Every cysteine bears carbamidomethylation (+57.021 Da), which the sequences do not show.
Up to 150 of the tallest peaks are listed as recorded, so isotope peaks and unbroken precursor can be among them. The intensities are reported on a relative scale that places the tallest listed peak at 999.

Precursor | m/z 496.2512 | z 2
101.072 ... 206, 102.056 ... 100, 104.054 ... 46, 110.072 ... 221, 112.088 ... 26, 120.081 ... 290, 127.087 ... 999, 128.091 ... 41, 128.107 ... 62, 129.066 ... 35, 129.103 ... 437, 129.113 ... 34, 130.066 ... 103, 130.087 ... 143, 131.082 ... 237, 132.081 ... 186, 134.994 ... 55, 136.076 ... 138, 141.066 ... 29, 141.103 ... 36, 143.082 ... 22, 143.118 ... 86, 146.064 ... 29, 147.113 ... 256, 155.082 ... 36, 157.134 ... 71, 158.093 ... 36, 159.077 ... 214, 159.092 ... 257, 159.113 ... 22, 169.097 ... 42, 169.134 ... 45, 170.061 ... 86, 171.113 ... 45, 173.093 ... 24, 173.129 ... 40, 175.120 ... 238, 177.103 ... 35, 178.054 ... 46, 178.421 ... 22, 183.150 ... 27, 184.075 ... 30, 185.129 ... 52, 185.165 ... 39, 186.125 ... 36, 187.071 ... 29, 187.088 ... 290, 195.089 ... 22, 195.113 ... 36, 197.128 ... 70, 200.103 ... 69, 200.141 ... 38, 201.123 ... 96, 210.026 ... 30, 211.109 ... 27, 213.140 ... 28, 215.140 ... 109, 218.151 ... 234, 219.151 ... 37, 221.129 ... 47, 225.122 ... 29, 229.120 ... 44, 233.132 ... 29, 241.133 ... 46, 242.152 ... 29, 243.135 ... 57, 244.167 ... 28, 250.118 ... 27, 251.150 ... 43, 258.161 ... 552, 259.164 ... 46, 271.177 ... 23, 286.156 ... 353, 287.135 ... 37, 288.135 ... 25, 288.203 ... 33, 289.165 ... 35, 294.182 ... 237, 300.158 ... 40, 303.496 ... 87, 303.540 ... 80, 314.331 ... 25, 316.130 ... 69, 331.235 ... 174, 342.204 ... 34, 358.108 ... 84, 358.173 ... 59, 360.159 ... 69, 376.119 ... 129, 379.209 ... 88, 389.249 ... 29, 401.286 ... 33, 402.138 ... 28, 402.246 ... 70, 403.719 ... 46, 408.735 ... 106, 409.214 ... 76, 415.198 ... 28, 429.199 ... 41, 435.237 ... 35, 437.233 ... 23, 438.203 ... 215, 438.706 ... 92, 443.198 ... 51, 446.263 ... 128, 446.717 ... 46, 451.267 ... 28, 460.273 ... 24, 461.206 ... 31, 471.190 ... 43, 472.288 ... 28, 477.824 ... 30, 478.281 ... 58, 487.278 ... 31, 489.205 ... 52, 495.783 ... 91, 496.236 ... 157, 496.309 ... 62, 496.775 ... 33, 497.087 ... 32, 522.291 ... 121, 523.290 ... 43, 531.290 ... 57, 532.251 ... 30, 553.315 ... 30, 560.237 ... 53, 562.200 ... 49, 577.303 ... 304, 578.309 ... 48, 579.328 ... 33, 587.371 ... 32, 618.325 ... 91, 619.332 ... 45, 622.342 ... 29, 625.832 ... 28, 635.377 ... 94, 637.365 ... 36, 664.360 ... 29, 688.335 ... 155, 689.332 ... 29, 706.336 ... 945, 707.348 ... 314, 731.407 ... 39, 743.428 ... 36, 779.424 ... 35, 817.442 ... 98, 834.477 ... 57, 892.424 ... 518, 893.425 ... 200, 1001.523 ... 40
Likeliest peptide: VWEMDLAK
Assignment confidence: 99%
Calculated monoisotopic mass: 990.4845 Da | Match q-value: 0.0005 | Precursor neutral mass: 990.488 Da
Fragment ions:
102.056 → immonium E
104.054 → immonium M
129.103 → y1-H2O
130.087 → y1-NH3
147.113 → y1
159.092 → immonium W
200.141 → y2-H2O
201.123 → y2-NH3
218.151 → y2
219.151 → y2 13C
258.161 → a2
259.164 → a2 13C
286.156 → b2
300.158 → internal DLA
331.235 → y3
358.108 → internal EMD-H2O
360.159 → internal MDL
376.119 → internal EMD
415.198 → b3
438.203 → y7-NH3^2
438.706 → y7-NH3^2 13C
446.263 → y4
446.717 → y7^2
489.205 → internal EMDL
562.200 → internal WEMD
577.303 → y5
578.309 → y5 13C
688.335 → y6-H2O
689.332 → y6-H2O 13C
892.424 → y7
893.425 → y7 13C

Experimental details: Sample: Cohnella sp. Recorded for this sample: strain: 56 VKM B-36720; genome: JAZDQE000000000; material: culture supernatant (secretome); extract: in-gel tryptic digest. Digested with trypsin. Instrument: Q Exactive HF, HCD.